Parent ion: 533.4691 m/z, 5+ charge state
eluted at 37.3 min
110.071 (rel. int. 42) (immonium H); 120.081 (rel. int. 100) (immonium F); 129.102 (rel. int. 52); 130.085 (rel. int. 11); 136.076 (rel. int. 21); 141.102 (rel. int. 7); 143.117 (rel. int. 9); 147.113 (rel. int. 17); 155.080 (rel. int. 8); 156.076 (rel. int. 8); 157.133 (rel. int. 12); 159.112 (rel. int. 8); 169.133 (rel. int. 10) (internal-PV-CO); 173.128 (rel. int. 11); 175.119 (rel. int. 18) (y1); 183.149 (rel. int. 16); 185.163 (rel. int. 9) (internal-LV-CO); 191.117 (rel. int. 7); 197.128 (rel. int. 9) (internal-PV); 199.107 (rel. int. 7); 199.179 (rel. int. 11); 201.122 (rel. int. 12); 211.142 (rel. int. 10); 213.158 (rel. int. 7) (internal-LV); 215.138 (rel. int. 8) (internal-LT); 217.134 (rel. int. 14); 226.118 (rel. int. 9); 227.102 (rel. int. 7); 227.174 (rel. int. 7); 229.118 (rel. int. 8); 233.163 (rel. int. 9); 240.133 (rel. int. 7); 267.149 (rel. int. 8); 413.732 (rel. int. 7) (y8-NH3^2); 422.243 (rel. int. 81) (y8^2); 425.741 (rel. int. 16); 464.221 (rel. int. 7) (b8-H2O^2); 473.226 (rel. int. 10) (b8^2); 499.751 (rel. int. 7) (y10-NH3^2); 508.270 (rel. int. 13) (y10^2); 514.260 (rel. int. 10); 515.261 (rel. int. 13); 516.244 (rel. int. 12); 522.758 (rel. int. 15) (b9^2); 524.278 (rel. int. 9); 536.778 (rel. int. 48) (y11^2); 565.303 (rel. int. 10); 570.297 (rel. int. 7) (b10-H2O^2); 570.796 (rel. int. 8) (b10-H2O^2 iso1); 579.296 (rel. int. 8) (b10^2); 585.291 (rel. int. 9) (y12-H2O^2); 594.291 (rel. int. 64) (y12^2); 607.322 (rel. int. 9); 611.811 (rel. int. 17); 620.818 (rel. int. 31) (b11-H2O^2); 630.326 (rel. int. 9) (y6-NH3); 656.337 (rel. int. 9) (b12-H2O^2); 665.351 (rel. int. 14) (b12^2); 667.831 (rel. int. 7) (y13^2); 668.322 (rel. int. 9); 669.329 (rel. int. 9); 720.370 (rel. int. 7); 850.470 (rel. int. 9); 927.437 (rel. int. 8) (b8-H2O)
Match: EEEAVHHLVLTAFDGGDPVRSGTAR
Certainty: highly likely, 90%
Modifications: none; Theoretical neutral mass: 2662.3099 Da; Error: -0.3 ppm; Share of listed intensity explained: 57%; Bond coverage: 9 of 24; Precursor neutral mass: 2662.309 Da; Order not shown by the fragments: E1-L8, T11-A12, G16-D17, P18-A24

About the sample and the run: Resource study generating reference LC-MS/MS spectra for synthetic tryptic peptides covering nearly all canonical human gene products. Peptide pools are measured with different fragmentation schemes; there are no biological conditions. Sample conditions: run type: standard. Fragment ions were generated by HCD. The sample consists of synthetic peptides.